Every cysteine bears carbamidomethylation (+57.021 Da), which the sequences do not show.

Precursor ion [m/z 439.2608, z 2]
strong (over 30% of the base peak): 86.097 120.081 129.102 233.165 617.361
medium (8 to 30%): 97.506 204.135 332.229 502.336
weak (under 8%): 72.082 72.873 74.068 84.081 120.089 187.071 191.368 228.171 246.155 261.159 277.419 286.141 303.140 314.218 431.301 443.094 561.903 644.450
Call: FIDAVKGK (firm, 99%)
Modifications: none
Monoisotopic mass: 876.5069 Da
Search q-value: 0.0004
Measured neutral mass: 876.507 Da
Peak assignments:
y2+ 204.135
y3+ 332.229
y4+ 431.301
y5+ 502.336
y6+ 617.361
b2+ 261.159
y1-H2O+ 129.102
y3-H2O+ 314.218
a2+ 233.165
int. DA 187.071
int. VK 228.171
int. DAV 286.141
immonium V 72.082
immonium K-NH3 84.081
immonium L/I 86.097
immonium F 120.081

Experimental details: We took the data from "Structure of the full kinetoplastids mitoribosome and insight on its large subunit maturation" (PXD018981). Species listed for the study: Leishmania tarentolae and Trypanosoma cruzi cruzi. The protein sample was treated with trypsin for digestion. The experiment used Q Exactive as its mass spectrometer.